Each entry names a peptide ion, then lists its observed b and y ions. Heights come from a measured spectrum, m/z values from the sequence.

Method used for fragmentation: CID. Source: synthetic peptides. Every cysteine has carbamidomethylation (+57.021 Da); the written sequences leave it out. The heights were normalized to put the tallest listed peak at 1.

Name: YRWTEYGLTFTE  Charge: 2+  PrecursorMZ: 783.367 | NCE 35
249.108=0.38 = y2,
320.172=0.10 = b2,
396.177=0.20 = y3,
478.717=0.20 = b7++,
497.224=0.27 = y4,
506.251=0.06 = b3,
535.259=0.03 = b8++,
585.783=0.11 = b9++,
607.299=0.14 = b4,
610.308=0.14 = y5,
659.317=0.25 = b10++,
667.330=0.27 = y6,
701.836=0.10 = y11++,
709.841=1.00 = b11++,
736.341=0.56 = b5,
830.393=0.41 = y7,
899.405=0.41 = b6,
956.426=0.17 = b7,
959.436=0.03 = y8,
1060.483=0.07 = y9,
1069.510=0.82 = b8,
1170.558=0.51 = b9,
1246.563=0.13 = y10,
1317.626=0.48 = b10,
1402.664=0.03 = y11,
1418.674=0.03 = b11

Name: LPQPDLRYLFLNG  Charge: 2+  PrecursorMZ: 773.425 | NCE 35
303.166=0.04 = y3,
339.203=0.07 = b3,
436.255=0.01 = b4,
450.235=0.06 = y4,
492.269=0.03 = b8++,
548.811=0.03 = b9++,
551.282=0.15 = b5,
555.801=0.01 = y9++,
563.319=0.02 = y5,
604.327=0.04 = y10++,
622.345=0.26 = b10++,
664.366=0.13 = b6,
668.356=0.08 = y11++,
678.887=0.38 = b11++,
716.883=0.37 = y12++,
726.382=0.04 = y6,
735.909=0.56 = b12++,
820.468=0.06 = b7,
882.483=0.08 = y7,
983.531=0.11 = b8,
995.567=0.33 = y8,
1096.615=0.25 = b9,
1110.594=0.04 = y9,
1207.647=1.00 = y10,
1243.683=0.25 = b10,
1335.706=0.13 = y11,
1356.767=0.15 = b11

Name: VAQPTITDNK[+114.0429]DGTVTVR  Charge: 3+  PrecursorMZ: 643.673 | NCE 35
299.171=0.05 = b3,
375.235=0.02 = y3,
474.303=0.02 = y4,
552.294=0.02 = y9++,
575.351=0.09 = y5,
591.809=0.01 = b10++,
610.356=0.04 = b6,
632.373=0.03 = y6,
660.331=0.06 = y11++,
716.873=0.02 = y12++,
747.400=0.03 = y7,
767.397=0.02 = y13++,
815.923=1.00 = y14++,
879.953=0.06 = y15++,
915.471=0.03 = y16++

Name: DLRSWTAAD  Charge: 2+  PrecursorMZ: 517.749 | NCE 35
205.082=0.11 = y2,
276.119=0.05 = y3,
377.167=0.06 = y4,
385.219=0.06 = b3,
415.711=0.09 = b7++,
451.230=1.00 = b8++,
460.235=0.01 = y8++,
472.251=0.03 = b4,
563.246=0.02 = y5,
650.278=0.04 = y6,
658.331=0.10 = b5,
759.378=0.14 = b6,
806.379=0.04 = y7,
830.416=0.35 = b7,
901.453=0.13 = b8

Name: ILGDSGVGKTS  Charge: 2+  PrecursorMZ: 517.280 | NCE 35
207.098=0.06 = y2,
227.175=0.23 = b2,
246.145=0.01 = y5++,
284.197=0.02 = b3,
335.193=0.03 = y3,
375.685=0.02 = y8++,
392.214=0.17 = y4,
399.224=0.12 = b4,
404.196=0.02 = y9++,
414.235=0.02 = b9++,
460.738=0.06 = y10++,
464.759=0.28 = b10++,
491.282=0.11 = y5,
543.277=0.02 = b6,
548.304=0.08 = y6,
635.336=0.17 = y7,
642.346=0.12 = b7,
699.367=0.03 = b8,
750.363=0.05 = y8,
807.384=1.00 = y9,
827.462=0.21 = b9,
920.468=0.10 = y10,
928.510=0.05 = b10

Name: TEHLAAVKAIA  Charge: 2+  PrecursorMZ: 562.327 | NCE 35
203.139=0.04 = y2,
231.098=0.01 = b2,
251.173=0.04 = y5++,
274.176=0.02 = y3,
368.156=0.12 = b3,
402.271=0.16 = y4,
425.743=0.07 = b8++,
447.282=0.61 = y9++,
461.261=0.27 = b9++,
481.241=0.20 = b4,
501.340=0.07 = y5,
511.803=0.03 = y10++,
517.803=1.00 = b10++,
552.278=0.18 = b5,
572.377=0.07 = y6,
623.315=0.11 = b6,
643.414=0.22 = y7,
722.383=0.37 = b7,
756.498=0.11 = y8,
850.478=0.08 = b8,
893.557=0.03 = y9,
921.515=0.13 = b9,
1034.599=0.01 = b10

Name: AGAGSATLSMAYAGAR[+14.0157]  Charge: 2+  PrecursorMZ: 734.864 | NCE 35
257.124=0.09 = b4,
260.172=0.07 = y2,
317.193=0.75 = y3,
344.156=0.03 = b5,
388.230=1.00 = y4,
415.194=0.02 = b6,
420.705=0.02 = y8++,
477.247=0.03 = y9++,
516.241=0.02 = b7,
551.294=0.91 = y5,
563.290=0.09 = y11++,
622.331=0.87 = y6,
629.325=0.80 = b8,
635.316=0.35 = y13++,
670.835=0.33 = y14++,
699.346=0.24 = y15++,
716.357=0.47 = b9,
753.371=0.03 = y7,
840.403=0.07 = y8,
847.398=0.34 = b10,
918.435=0.39 = b11,
953.487=0.08 = y9,
1054.535=0.07 = y10,
1081.498=0.58 = b12,
1125.572=0.05 = y11,
1152.535=0.62 = b13,
1209.557=0.13 = b14,
1269.626=0.03 = y13,
1280.594=0.44 = b15,
1340.663=0.02 = y14

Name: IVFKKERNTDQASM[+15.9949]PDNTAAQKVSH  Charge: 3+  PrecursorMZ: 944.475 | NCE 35
342.177=0.03 = y3,
470.272=0.08 = y4,
584.291=0.16 = y11++,
598.331=0.05 = y5,
616.418=0.26 = b5,
657.809=0.05 = y12++,
669.368=0.13 = y6,
680.373=0.08 = b11++,
701.325=0.08 = y13++,
715.891=0.26 = b12++,
736.844=0.05 = y14++,
740.405=0.11 = y7,
745.461=0.05 = b6,
759.407=0.18 = b13++,
800.873=0.74 = y15++,
832.925=0.71 = b14++,
841.453=0.08 = y8,
858.386=0.16 = y16++,
881.451=0.05 = b15++,
901.562=0.05 = b7,
908.910=0.05 = y17++,
955.496=0.21 = y9,
995.986=0.05 = b17++,
1015.605=0.05 = b8,
1043.982=0.08 = y19++,
1046.510=0.11 = b18++,
1070.522=0.05 = y10,
1082.029=0.11 = b19++,
1108.503=0.13 = y20++,
1116.652=0.03 = b9,
1117.547=0.18 = b20++,
1167.575=1.00 = y11,
1172.551=0.13 = y21++,
1181.576=0.21 = b21++,
1231.679=0.47 = b10,
1236.598=0.08 = y22++,
1245.624=0.24 = b22++,
1295.158=0.45 = b23++,
1310.133=0.11 = y23++,
1314.611=0.05 = y12,
1338.674=0.39 = b24++,
1359.738=0.05 = b11,
1401.643=0.08 = y13,
1430.775=0.08 = b12,
1472.680=0.03 = y14,
1600.738=0.08 = y15,
1664.842=0.05 = b14